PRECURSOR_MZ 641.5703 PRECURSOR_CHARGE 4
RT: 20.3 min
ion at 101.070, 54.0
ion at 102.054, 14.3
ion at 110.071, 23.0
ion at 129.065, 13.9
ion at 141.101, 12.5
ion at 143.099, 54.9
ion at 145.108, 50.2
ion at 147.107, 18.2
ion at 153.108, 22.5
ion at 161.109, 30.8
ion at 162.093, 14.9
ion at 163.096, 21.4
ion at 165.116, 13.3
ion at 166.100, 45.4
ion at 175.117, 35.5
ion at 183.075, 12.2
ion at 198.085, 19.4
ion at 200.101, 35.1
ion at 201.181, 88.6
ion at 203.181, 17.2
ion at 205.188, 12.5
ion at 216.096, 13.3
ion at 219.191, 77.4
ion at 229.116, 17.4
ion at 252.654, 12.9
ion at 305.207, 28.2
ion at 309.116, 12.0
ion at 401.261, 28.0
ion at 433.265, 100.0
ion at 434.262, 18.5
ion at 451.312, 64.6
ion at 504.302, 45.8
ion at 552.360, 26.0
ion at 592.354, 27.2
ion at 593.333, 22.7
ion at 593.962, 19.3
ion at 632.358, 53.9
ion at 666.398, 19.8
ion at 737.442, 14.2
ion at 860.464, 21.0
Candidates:
  (+304.21)-QAQLDAQS(+79.97)QSQEQANTK(+304.21): low, 60%
  (+304.21)-QAQLDAQSQS(+79.97)QEQANTK(+304.21): low, 40%
Source protein: GH11711p (CG17093, Q9VKT1)
Location: 512-528
Observed mass: 2562.252 Da
Peaks accounted for, taking the likeliest candidate: 101.070: immonium Q, 102.054: immonium E, 305.207: whole tag, 433.265: b1, 451.312: y1, 504.302: b2, 552.360: y2, 632.358: b3, 666.398: y3, 737.442: y4, 860.464: b5

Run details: Origin (species): Drosophila melanogaster. The study asks how Wolbachia (wMel) infection changes the phosphoproteome of the male reproductive system of Drosophila melanogaster, in relation to spermatogenesis. Male reproductive systems from Wolbachia-infected flies and uninfected (Wolbachia-free) flies were compared in three biological replicates each using iTRAQ labelling and phosphopeptide enrichment. Sample conditions: material: male reproductive system (testis, accessory gland, ejaculatory duct, ejaculatory bulb); extract: TiO2 phosphopeptide enrichment; mixed conditions: Wolbachia wMel-infected and uninfected males, 3 replicates each. The enzyme used for digestion was trypsin. Data were collected with HCD fragmentation on Q Exactive HF.